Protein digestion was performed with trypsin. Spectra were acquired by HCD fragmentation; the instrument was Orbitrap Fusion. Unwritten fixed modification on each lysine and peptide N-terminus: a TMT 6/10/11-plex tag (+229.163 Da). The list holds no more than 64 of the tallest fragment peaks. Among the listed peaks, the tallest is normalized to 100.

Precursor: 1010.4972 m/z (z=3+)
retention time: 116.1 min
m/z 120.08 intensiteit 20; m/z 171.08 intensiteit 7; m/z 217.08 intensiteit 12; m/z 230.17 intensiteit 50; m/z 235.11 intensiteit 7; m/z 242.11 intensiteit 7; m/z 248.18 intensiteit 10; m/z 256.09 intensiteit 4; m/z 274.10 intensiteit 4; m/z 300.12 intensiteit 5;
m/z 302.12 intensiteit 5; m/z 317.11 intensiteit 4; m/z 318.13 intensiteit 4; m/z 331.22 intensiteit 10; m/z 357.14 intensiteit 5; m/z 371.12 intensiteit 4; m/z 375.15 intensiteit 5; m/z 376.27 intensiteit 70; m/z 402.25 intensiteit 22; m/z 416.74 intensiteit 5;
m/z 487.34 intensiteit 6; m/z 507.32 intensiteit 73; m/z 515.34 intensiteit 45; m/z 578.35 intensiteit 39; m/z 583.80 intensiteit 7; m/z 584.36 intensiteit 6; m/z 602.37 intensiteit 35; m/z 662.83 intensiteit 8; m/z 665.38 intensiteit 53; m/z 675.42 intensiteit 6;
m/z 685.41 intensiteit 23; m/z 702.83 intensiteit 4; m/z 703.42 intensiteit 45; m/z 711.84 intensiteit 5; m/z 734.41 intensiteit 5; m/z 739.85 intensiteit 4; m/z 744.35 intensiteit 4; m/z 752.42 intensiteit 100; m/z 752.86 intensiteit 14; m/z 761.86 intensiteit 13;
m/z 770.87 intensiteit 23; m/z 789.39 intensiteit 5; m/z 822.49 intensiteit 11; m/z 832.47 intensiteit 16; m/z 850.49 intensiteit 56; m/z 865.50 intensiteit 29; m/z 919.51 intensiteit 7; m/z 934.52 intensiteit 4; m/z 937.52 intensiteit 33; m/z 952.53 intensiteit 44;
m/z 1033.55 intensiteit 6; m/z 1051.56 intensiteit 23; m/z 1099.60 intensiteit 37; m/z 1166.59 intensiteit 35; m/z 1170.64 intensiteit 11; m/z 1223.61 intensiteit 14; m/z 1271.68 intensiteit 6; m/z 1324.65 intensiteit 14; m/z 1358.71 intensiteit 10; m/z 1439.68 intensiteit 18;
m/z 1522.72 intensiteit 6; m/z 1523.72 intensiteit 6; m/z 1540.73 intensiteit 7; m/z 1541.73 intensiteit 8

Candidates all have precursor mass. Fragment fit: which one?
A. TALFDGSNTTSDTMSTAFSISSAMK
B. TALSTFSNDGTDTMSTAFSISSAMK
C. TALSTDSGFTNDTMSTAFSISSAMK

Chosen: B (TALSTFSNDGTDTMSTAFSISSAMK). How many b and y ions does each candidate match? 17 for A, 24 for B and 19 for C.

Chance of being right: 0.99
Fragment assignments:
y1	376.27
y2	507.32
y3	578.35
y4	665.38
y5	752.42
y6	865.50
y7	952.53
y8	1099.60
y9	1170.64
y10	1271.68
y11	1358.71
b1	331.22
b2	402.25
b3	515.34
b4	602.37
b5	703.42
b6	850.49
b7	937.52
b8	1051.56
b9	1166.59
b10	1223.61
b11	1324.65
b12	1439.68
b13	1540.73
y5-18	734.41
y7-18	934.52
b4-18	584.36
b5-18	685.41
b6-18	832.47
b7-18	919.51
b8-18	1033.55
b13-18	1522.72
a3	487.34
a5	675.42
a6	822.49
int TD	217.08
int FS	235.11
int DGT-18	256.09
int DGT	274.10
int TDT-18	300.12
int SND	317.11
int TDT	318.13
int GTDT	375.15
immonium F	120.08
cleaved tag	230.17
b13-18 iso1	1523.72
b13 iso1	1541.73